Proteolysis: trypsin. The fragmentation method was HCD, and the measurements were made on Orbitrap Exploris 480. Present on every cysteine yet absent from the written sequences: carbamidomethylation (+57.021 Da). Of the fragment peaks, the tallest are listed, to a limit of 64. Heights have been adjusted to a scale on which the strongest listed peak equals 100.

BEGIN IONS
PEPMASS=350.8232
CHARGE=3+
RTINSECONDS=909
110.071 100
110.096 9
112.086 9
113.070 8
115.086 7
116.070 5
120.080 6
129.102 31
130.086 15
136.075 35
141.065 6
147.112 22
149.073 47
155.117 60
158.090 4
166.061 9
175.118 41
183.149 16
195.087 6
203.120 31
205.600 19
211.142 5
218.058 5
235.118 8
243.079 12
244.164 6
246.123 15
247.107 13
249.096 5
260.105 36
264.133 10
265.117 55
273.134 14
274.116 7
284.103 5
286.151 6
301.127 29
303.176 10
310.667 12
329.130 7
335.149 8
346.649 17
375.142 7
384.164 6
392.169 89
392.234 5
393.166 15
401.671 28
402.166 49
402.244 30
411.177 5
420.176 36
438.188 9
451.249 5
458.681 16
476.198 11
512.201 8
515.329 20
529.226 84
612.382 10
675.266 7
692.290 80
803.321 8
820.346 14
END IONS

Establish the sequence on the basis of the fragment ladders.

A neutral mass of 1049.448 Da follows from the precursor at m/z 350.8232 with charge 3+.

y ions: C-terminus first, starting mass water plus a proton (19.018):
y1 175.118: +156.100 = R
y2 335.149: +160.031 = C(+57.02)
y3 392.169: +57.020 = G
y4 529.226: +137.057 = H
y5 692.290: +163.064 = Y
y6 820.346: +128.056 = Q
From the last y ion to the whole peptide (MH+): 230.11 = maybe E + T, or M + V; order not shown

Partial sequence: [230.11]QYHGCR.

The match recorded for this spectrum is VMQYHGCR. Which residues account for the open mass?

VM weighs 230.109, for the gap of 230.11.
Total: 1049.454 Da calculated, 1049.448 Da from the precursor.

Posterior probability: 0.99
Fragment matches:
immonium H 110.071
immonium R-NH3 112.086
immonium Y 136.075
y1-NH3 158.090
y1 175.118
int HG 195.087
a2 203.120
int GC 218.058
int MQ 260.105
y4^2 265.117
int YH-CO 273.134
int YH 301.127
y2 335.149
y5^2 346.649
y3-NH3 375.142
y3 392.169
y6-NH3^2 402.166
y7^2 476.198
y4-NH3 512.201
y4 529.226
y5-NH3 675.266
y5 692.290
y6-NH3 803.321
y6 820.346